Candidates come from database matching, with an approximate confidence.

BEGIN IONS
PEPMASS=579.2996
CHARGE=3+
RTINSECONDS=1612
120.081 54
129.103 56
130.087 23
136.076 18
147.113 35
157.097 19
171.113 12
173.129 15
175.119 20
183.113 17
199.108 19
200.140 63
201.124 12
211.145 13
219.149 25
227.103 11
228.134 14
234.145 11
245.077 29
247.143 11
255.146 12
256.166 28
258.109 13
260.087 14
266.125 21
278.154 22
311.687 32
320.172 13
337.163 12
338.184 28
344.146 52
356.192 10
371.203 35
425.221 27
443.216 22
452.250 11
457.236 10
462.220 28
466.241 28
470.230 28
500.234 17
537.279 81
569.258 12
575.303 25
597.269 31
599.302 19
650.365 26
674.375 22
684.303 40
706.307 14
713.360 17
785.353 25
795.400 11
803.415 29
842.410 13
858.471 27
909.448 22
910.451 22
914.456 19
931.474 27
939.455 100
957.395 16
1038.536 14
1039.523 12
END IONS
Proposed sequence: VGVVDEVVPEDQVHSK
Certainty: confident, 99%
Next best: nothing close
Monoisotopic mass: 1734.8788 Da
Mass error: -1.1 ppm
Backbone bonds with an ion: 10 of 15
Source protein: Enoyl-CoA delta isomerase 1, mitochondrial (Eci1, P42125)
Taxon: Mus musculus
Matched peaks: 147.113 [y1], 234.145 [y2], 371.203 [y3], 713.360 [y6], 842.410 [y7], 939.455 [y8], 470.230 [y8^2], 1038.536 [y9], 157.097 [b2], 256.166 [b3], 599.302 [b6], 795.400 [b15^2], 130.087 [y1-NH3], 452.250 [b5-H2O], 129.103 [a2], 344.146 [int. VDE], 443.216 [int. VVDE], 569.258 [int. PEDQV]

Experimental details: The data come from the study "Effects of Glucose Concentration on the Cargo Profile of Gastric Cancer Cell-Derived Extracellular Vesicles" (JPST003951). The sample was sourced from Mus musculus. The study asks how glucose availability shapes the cargo of extracellular vesicles released by gastric cancer cells. GAN-KP mouse gastric cancer cells were cultured in normal glucose, high glucose or long-term high glucose (a model of chronic diabetes), and EVs from the conditioned media were profiled by proteomics and transcriptomics. The digest was prepared with trypsin. Measurements were performed with Q Exactive as the instrument.